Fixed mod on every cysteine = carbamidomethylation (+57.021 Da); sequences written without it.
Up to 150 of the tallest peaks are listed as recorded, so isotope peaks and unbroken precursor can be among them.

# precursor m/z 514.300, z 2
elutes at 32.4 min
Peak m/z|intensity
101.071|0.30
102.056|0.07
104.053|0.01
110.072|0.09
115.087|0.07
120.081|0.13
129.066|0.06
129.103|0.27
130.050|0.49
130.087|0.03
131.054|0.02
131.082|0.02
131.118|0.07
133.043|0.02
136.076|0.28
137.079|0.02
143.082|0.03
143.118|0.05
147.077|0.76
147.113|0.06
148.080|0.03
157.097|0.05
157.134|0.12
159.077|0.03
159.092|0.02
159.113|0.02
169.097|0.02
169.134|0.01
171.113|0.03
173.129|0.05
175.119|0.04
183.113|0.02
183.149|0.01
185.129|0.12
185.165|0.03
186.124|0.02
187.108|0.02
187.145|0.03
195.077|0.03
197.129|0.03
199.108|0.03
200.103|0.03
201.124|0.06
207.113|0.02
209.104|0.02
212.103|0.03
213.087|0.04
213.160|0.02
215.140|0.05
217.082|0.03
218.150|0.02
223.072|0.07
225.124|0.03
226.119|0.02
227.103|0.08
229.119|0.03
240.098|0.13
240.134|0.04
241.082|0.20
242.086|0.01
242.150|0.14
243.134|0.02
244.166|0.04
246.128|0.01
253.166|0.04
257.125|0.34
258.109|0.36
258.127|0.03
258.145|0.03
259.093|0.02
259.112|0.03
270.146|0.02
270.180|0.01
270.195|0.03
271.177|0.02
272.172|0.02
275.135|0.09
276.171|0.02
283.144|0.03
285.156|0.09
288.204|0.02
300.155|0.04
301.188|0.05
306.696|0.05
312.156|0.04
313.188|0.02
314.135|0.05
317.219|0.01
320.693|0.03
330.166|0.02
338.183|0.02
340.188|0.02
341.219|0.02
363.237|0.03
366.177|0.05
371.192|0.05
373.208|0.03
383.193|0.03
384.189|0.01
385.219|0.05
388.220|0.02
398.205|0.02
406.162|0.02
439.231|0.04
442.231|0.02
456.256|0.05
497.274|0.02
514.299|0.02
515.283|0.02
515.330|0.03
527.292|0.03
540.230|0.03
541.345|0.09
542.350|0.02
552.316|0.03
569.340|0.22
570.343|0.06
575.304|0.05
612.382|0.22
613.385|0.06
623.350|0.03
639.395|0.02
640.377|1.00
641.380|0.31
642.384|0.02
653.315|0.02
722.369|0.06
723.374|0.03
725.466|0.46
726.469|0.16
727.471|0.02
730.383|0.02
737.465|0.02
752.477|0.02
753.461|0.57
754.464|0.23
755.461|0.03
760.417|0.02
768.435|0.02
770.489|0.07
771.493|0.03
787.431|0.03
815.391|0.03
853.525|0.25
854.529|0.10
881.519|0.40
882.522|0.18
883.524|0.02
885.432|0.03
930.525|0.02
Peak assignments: y1 +Q at 147.077 | y2 +Q at 275.135 | y3 +L at 388.220 | b2 +LR at 270.195 | b3 +D at 385.219 | b4 +A at 456.256 | b5 +L at 569.340 | b6 +A at 640.377 | b6^2 at 320.693 | b7 +L at 753.461 | b8 +Q at 881.519 | y1-H2O at 129.066 | y1-NH3 at 130.050 | y2-H2O at 257.125 | y2-NH3 at 258.109 | y3-NH3 at 371.192 | y4-NH3 at 442.231 | b2-NH3 at 253.166 | b4-NH3 at 439.231 | b5-NH3 at 552.316 | b5-H2O^2 at 276.171 | b6-NH3 at 623.350 | a5 at 541.345 | a6 at 612.382 | a7 at 725.466 | a8 at 853.525 | parent^2 at 514.299 | internal AL-CO at 157.134 | internal AL at 185.129 | internal LQ at 242.150 | internal DAL at 300.155 | internal ALQ at 313.188 | imm(Q) at 101.071 | y1-NH3+i at 131.054 | y1+i at 148.080 | y2-H2O+i at 258.127 | a5+i at 542.350 | b5+i at 570.343 | a6+i at 613.385 | b6+i at 641.380 | b6+2i at 642.384 | a7+i at 726.469 | a7+2i at 727.471 | b7+i at 754.464 | b7+2i at 755.461 | a8+i at 854.529 | b8+i at 882.522 | b8+2i at 883.524
Sequence: LRDALALQQ
Probability correct: 0.99
Mods: none
Chemical formula: C44H78N14O14
Monoisotopic mass: 1026.5822 Da
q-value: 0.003
Measured neutral mass: 1026.585 Da

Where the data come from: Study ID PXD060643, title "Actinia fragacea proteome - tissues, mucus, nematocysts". The sample was obtained from Actinia fragacea. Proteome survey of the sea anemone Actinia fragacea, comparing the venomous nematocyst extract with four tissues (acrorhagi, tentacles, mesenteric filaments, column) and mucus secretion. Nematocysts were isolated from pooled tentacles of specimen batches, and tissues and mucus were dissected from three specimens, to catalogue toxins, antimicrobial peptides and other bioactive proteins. Sample conditions: extract: SDT buffer protein extract, trypsin digest. Proteolysis: trypsin. Fragmentation was carried out by HCD, with Q Exactive HF as the instrument.